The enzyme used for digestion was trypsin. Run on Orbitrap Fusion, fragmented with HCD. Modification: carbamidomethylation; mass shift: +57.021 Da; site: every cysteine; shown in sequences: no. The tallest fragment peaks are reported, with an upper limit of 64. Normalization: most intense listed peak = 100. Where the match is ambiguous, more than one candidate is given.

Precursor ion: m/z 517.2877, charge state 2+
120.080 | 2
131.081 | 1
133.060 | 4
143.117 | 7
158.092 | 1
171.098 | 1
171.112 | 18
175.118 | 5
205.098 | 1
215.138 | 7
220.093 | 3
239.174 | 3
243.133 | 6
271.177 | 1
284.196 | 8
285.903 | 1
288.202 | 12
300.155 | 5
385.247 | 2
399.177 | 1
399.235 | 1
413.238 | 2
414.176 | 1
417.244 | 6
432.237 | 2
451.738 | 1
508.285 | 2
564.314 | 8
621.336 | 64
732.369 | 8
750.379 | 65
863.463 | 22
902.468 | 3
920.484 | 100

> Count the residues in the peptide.
It has 9 residues.

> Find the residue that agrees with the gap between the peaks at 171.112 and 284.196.
The separation is 113.084, consistent with leucine or isoleucine (L/I) at residue mass 113.084.

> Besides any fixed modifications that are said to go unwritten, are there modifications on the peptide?
Nope.

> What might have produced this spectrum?
IGLEGFEIR (prob. 0.99)

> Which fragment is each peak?
120.080 [imm(F)] | 143.117 [a2+] | 158.092 [y1-NH3+] | 171.112 [b2+] | 175.118 [y1+] | 205.098 [GF internal] | 215.138 [LE-CO internal] | 243.133 [LE internal] | 271.177 [y2-NH3+] | 284.196 [b3+] | 288.202 [y2+] | 300.155 [GLE internal] | 385.247 [a4+] | 399.235 [y3-H2O+] | 413.238 [b4+] | 417.244 [y3+] | 432.237 [y7++] | 451.738 [y8-H2O++] | 508.285 [precursor-H2O++] | 564.314 [y4+] | 621.336 [y5+] | 732.369 [y6-H2O+] | 750.379 [y6+] | 863.463 [y7+] | 902.468 [y8-H2O+] | 920.484 [y8+]

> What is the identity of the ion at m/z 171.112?
Peak at m/z 171.112, assigned b2+: the first 2 residues (IG), charge 1+.

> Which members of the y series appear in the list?
y1, y2, y3, y4, y5, y6, y7 and y8.